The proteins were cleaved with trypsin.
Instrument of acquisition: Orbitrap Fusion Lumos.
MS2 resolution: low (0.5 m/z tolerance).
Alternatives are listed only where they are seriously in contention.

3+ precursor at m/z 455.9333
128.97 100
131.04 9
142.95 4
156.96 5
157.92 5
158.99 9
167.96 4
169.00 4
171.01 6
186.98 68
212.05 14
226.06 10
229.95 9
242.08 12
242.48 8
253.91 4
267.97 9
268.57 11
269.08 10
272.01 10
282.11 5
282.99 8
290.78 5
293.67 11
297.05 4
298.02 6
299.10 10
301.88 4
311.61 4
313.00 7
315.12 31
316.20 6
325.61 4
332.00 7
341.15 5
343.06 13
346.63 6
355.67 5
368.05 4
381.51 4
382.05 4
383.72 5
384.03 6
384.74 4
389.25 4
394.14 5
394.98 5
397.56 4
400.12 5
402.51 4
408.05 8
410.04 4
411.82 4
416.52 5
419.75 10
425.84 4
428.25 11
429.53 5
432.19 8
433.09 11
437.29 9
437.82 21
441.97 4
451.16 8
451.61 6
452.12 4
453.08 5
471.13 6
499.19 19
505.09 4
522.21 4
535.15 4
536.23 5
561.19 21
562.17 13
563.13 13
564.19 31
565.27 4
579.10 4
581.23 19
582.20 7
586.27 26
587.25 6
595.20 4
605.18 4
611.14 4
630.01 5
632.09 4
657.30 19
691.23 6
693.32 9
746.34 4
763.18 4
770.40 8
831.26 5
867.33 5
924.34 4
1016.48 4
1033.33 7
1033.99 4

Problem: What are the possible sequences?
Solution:
* QGPKGLQASAIKPA (0.99)

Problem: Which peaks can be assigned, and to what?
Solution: 167.96 (b2-H2O); 186.98 (y2); 282.99 (b3); 293.67 (y6++); 315.12 (y3); 428.25 (y4); 451.16 (b5-NH3); 499.19 (y5); 564.19 (b6-NH3); 565.27 (b6-NH3 isotope); 581.23 (b6); 582.20 (b6 isotope); 586.27 (y6); 587.25 (y6 isotope); 657.30 (y7); 867.33 (b9)

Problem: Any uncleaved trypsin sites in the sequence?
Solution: Yes: after K4 (1 in all).